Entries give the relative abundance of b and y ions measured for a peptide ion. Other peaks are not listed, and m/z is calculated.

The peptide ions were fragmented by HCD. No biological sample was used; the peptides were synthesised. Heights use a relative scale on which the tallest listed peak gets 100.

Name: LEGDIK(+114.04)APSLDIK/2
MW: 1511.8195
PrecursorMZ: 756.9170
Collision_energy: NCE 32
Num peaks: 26
147.113 18 y1
243.134 27 b2
260.197 30 y2
300.155 6 b3
375.224 11 y3
415.182 36 b4
488.308 5 y4
493.287 7 y8²⁺
528.266 12 b5
549.830 8 y9²⁺
575.340 5 y5
607.343 2 y10²⁺
635.854 4 y11²⁺
672.393 100 y6
700.375 6 y12²⁺
743.430 85 y7
770.404 9 b6
841.441 9 b7
985.568 47 y8
1025.526 1 b9
1098.652 13 y9
1138.610 1 b10
1213.679 4 y10
1253.637 3 b11
1270.700 19 y11
1399.743 2 y12

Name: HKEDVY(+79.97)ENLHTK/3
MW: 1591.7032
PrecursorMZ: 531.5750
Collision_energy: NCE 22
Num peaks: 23
147.113 29 y1
248.160 54 y2
266.161 15 b2
305.153 30 b5²⁺
306.677 12 y5²⁺
385.219 27 y3
426.668 33 b6²⁺
491.189 24 b7²⁺
492.713 34 y7²⁺
498.303 22 y4
510.231 67 b4
542.247 100 y8²⁺
548.211 22 b8²⁺
599.761 12 y9²⁺
604.753 24 b9²⁺
609.299 39 b5
612.346 42 y5
664.282 28 y10²⁺
673.282 45 b10²⁺
723.806 38 b11²⁺
728.329 46 y11²⁺
741.389 27 y6
984.419 37 y7

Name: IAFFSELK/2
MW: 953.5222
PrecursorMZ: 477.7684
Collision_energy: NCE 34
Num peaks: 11
147.113 17 y1
185.128 63 b2
260.197 45 y2
332.197 4 b3
385.708 2 y6²⁺
389.239 10 y3
476.271 53 y4
623.340 54 y5
695.340 2 b6
770.408 100 y6
841.445 79 y7

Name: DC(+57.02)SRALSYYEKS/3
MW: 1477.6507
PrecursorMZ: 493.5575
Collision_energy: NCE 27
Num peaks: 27
106.050 14 y1
234.145 28 y2
260.103 6 b4²⁺
263.629 8 y4²⁺
276.065 20 b2
295.621 18 b5²⁺
345.161 19 y5²⁺
352.163 12 b6²⁺
363.187 20 y3
388.677 7 y6²⁺
395.679 12 b7²⁺
477.211 3 b8²⁺
519.198 8 b4
526.251 64 y4
558.788 8 y9²⁺
590.235 38 b5
602.304 100 y10²⁺
682.319 9 y11²⁺
689.314 31 y5
703.319 23 b6
776.346 39 y6
790.351 23 b7
889.430 2 y7
953.415 10 b8
960.467 1 y8
1116.478 1 b9
1245.521 2 b10

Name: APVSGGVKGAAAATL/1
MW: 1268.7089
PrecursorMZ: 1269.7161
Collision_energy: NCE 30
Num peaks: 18
169.097 9 b2
268.166 9 b3
355.198 14 b4
412.219 6 b5
469.241 34 b6
568.309 96 b7
696.404 68 b8
702.414 69 y8
753.425 48 b9
801.483 7 y9
824.462 100 b10
858.504 10 y10
895.500 99 b11
915.526 18 y11
966.537 83 b12
1002.558 36 y12
1101.626 5 y13
1198.679 14 y14

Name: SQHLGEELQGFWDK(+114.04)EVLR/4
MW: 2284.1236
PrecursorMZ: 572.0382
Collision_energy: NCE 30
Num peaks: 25
175.119 23 y1
288.203 26 y2
326.656 6 b6²⁺
353.157 16 b3
379.730 11 y5²⁺
387.271 24 y3
391.177 23 b7²⁺
437.243 6 y6²⁺
447.719 12 b8²⁺
466.241 18 b4
516.314 38 y4
523.262 8 b5
530.283 51 y7²⁺
603.817 21 y8²⁺
632.328 48 y9²⁺
652.305 24 b6
696.357 21 y10²⁺
752.899 7 y11²⁺
758.452 27 y5
764.347 8 b13²⁺
781.348 100 b7
873.479 39 y6
894.432 25 b8
1059.558 26 y7
1263.648 4 y9

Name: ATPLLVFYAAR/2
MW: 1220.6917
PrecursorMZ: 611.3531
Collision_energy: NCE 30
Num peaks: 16
173.092 15 b2
175.119 5 y1
246.156 5 y2
270.145 4 b3
317.193 7 y3
383.229 8 b4
480.257 21 y4
496.313 7 b5
525.311 100 y9²⁺
575.835 4 y10²⁺
595.381 2 b6
627.325 78 y5
726.393 96 y6
839.477 99 y7
952.561 23 y8
1049.614 38 y9

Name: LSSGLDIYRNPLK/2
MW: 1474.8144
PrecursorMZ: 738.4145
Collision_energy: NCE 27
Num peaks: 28
147.113 37 y1
201.123 14 b2
345.177 17 b4
357.250 36 y3
452.274 3 y7²⁺
458.261 13 b5
471.293 16 y4
509.788 5 y8²⁺
560.293 28 b10²⁺
566.330 7 y9²⁺
573.288 34 b6
594.840 35 y10²⁺
608.820 25 b11²⁺
627.394 20 y5
638.356 100 y11²⁺
665.362 21 b12²⁺
681.872 70 y12²⁺
686.372 9 b7
790.457 53 y6
903.541 45 y7
1005.536 20 b9
1018.568 56 y8
1119.579 63 b10
1131.652 6 y9
1188.674 11 y10
1275.706 23 y11
1329.716 40 b12
1362.738 6 y12

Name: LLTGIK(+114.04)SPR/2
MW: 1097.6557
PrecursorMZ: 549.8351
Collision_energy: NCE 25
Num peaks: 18
175.119 6 y1
227.175 40 b2
272.172 8 y2
328.223 10 b3
357.716 3 y5²⁺
359.204 19 y3
385.245 7 b4
386.227 4 y6²⁺
436.751 87 y7²⁺
493.293 18 y8²⁺
498.329 4 b5
601.342 37 y4
714.426 10 y5
740.466 8 b6
771.447 37 y6
827.499 2 b7
872.495 100 y7
985.579 5 y8

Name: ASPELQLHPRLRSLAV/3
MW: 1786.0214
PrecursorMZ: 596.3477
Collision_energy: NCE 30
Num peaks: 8
159.076 23 b2
456.293 12 y8²⁺
524.822 19 y9²⁺
581.364 19 y10²⁺
645.394 35 y11²⁺
701.936 88 y12²⁺
766.457 62 y13²⁺
814.983 100 y14²⁺

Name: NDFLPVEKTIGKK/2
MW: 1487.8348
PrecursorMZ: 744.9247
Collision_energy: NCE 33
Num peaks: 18
147.113 5 y1
230.077 34 b2
332.229 3 y3
377.146 93 b3
445.313 3 y4
490.230 7 b4
500.314 23 y9²⁺
546.361 6 y5
556.856 7 y10²⁺
630.390 5 y11²⁺
674.456 4 y6
687.903 2 y12²⁺
803.499 6 y7
902.567 5 y8
999.620 100 y9
1044.536 1 b9
1112.704 12 y10
1259.772 3 y11